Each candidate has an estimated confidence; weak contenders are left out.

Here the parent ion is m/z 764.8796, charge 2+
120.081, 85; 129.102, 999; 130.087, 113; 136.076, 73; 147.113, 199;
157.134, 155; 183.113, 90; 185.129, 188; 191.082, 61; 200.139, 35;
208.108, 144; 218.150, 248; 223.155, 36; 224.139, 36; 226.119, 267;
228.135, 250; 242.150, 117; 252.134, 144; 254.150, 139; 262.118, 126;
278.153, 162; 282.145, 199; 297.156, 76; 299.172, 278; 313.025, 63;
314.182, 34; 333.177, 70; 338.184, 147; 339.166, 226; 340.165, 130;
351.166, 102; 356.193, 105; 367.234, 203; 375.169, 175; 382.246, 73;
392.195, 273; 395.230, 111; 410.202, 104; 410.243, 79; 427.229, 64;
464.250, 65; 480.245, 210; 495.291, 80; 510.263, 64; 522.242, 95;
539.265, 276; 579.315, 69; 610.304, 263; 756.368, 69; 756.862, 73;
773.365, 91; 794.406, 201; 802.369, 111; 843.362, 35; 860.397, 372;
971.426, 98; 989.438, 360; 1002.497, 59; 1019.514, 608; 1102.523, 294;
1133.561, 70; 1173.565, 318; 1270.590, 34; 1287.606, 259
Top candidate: [+42.0106]-AKNALESYAFNMK [secure, 99%]
Modifications: acetylation on the N-terminus; Theoretical neutral mass: 1527.7392 Da; Explained intensity: 59%; Bond coverage: 11 of 12
Peak identities:
120.081, 85 (Imm-F); 129.102, 999 (y1-H2O); 130.087, 113 (y1-NH3); 136.076, 73 (Imm-Y); 147.113, 199 (y1);
157.134, 155 (AL-CO internal); 183.113, 90 (?); 185.129, 188 (AL internal); 191.082, 61 (?); 200.139, 35 (?);
208.108, 144 (?); 218.150, 248 (?); 223.155, 36 (?); 224.139, 36 (b2-H2O); 226.119, 267 (?);
228.135, 250 (?); 242.150, 117 (b2); 252.134, 144 (?); 254.150, 139 (?); 262.118, 126 (FN internal);
278.153, 162 (y2); 282.145, 199 (?); 297.156, 76 (?); 299.172, 278 (NAL internal); 313.025, 63 (?);
314.182, 34 (KNA internal); 333.177, 70 (?); 338.184, 147 (b3-H2O); 339.166, 226 (b3-NH3); 340.165, 130 (?);
351.166, 102 (?); 356.193, 105 (b3); 367.234, 203 (?); 375.169, 175 (y3-NH3); 382.246, 73 (?);
392.195, 273 (y3); 395.230, 111 (?); 410.202, 104 (b4-NH3); 410.243, 79 (?); 427.229, 64 (b4);
464.250, 65 (?); 480.245, 210 (?); 495.291, 80 (?); 510.263, 64 (?); 522.242, 95 (y4-NH3);
539.265, 276 (y4); 579.315, 69 (?); 610.304, 263 (y5); 756.368, 69 (parent-NH3++); 756.862, 73 (?);
773.365, 91 (y6); 794.406, 201 (?); 802.369, 111 (?); 843.362, 35 (?); 860.397, 372 (y7);
971.426, 98 (y8-H2O); 989.438, 360 (y8); 1002.497, 59 (?); 1019.514, 608 (?); 1102.523, 294 (y9);
1133.561, 70 (?); 1173.565, 318 (y10); 1270.590, 34 (?); 1287.606, 259 (y11)

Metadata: Sample organism: Homo sapiens. The spectra were recorded with HCD fragmentation.